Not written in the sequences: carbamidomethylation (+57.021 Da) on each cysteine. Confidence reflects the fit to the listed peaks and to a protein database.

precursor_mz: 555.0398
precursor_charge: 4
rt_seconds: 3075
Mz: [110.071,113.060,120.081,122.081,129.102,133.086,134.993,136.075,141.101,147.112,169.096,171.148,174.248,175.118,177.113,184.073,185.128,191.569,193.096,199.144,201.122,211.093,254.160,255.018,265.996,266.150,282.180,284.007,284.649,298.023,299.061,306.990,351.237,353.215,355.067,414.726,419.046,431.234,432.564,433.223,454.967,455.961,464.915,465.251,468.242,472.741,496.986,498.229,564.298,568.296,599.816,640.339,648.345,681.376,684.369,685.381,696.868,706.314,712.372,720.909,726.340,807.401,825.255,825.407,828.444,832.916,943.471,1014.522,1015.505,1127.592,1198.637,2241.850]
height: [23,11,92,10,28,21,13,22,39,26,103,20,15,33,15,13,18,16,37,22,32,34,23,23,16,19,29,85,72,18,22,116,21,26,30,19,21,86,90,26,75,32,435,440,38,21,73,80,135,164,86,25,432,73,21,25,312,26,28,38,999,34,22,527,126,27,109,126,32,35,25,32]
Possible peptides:
1. RPEDLDVPPALADFIHQQR, very high
Chemical formula: C98H153N29O30
Monoisotopic mass: 2216.1338 Da
Share of listed intensity explained: 78%
Backbone bonds with an ion: 13 of 18
Species: Homo sapiens
Labelled peaks: imm(H) at 110.071; imm(F) at 120.081; internal PA-28 at 141.101; internal PA at 169.096; y(1) at 175.118; internal AL at 185.128; b(2) at 254.160; internal PPA at 266.150; internal PAL at 282.180; y(4)^2 at 284.649; internal PALA at 353.215; y(6)^2 at 414.726; y(3) at 431.234; y(11)^3 at 432.564; y(12)^3 at 464.915; y(12)^3+i at 465.251; internal PALAD at 468.242; b(4) at 498.229; y(9)^2 at 564.298; y(4) at 568.296; y(10)^2 at 599.816; y(11)^2 at 648.345; y(5) at 681.376; y(12)^2 at 696.868; b(6) at 726.340; b(7)-18 at 807.401; b(7) at 825.407; y(6) at 828.444; y(7) at 943.471; y(9) at 1127.592; y(10) at 1198.637

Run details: Sample source (organism): Homo sapiens. Fragment ions were generated by HCD.